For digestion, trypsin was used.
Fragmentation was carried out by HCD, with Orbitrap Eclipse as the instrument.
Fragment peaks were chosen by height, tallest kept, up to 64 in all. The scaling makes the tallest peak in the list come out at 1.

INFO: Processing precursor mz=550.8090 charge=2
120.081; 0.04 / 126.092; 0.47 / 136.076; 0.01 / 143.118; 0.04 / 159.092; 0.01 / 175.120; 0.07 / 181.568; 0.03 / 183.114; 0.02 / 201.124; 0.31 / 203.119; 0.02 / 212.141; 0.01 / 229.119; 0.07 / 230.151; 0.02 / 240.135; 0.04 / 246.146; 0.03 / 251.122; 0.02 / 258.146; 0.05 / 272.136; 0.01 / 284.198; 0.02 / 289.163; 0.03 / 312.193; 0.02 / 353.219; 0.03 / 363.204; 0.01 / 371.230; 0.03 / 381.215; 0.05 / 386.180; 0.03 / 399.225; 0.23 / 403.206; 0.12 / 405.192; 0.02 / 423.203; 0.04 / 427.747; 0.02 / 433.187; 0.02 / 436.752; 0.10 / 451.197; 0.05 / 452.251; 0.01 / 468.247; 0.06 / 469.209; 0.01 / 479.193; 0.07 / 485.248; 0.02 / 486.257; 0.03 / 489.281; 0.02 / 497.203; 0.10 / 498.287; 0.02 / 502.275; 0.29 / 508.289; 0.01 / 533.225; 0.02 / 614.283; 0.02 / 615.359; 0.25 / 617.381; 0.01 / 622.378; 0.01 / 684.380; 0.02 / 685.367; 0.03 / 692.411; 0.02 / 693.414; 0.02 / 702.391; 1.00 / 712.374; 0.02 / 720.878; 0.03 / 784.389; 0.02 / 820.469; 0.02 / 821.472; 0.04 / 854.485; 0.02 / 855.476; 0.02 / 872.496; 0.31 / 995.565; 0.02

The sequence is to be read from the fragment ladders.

The precursor has m/z 550.8090 and charge 2+, which gives a neutral mass of 1099.603 Da.

y series (read from the C-terminus; start 19.018, water plus a proton):
y1 175.120: +156.102 = R
y2 289.163: +114.043 = N
y3 403.206: +114.043 = N
y4 502.275: +99.069 = V
y5 615.359: +113.084 = L/I
y6 702.391: +87.032 = S
y? 872.496: +170.105 = a mass that would fit A + V, or G + L/I
MH+ - last y ion: 228.11 = a mass that would fit D + L/I, or E + V

Take a proton (1.007) as the start and read the b series from the N-terminus:
b2 229.119: +228.112 = a mass that would fit D + L/I, or E + V, or M + P
b? 399.225: +170.106 = a mass that would fit A + V, or G + L/I
b? 486.257: +87.032 = S

From these steps alone: <228.112><170.106>SLVNNR. Each L may be isoleucine.

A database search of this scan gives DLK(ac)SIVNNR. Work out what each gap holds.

228.112 = DL (calculated 228.111)
170.106 = K(ac) (calculated 170.106)
Whole peptide: calculated 1099.599 Da, measured 1099.603.

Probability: 0.99
Identified fragments: 126.092 -> imm(K(ac)-NH3), 143.118 -> imm(K(ac)), 175.120 -> y1, 201.124 -> a2, 229.119 -> b2, 230.151 -> K(ac)S-CO internal, 240.135 -> K(ac)S-H2O internal, 258.146 -> K(ac)S internal, 272.136 -> y2-NH3, 284.198 -> LK(ac) internal, 289.163 -> y2, 371.230 -> a3, 381.215 -> b3-H2O, 386.180 -> y3-NH3, 399.225 -> b3, 403.206 -> y3, 427.747 -> y7-H2O^2+, 436.752 -> y7^2+, 468.247 -> b4-H2O, 485.248 -> y4-NH3, 486.257 -> b4, 502.275 -> y4, 615.359 -> y5, 684.380 -> y6-H2O, 685.367 -> y6-NH3, 702.391 -> y6, 854.485 -> y7-H2O, 855.476 -> y7-NH3, 872.496 -> y7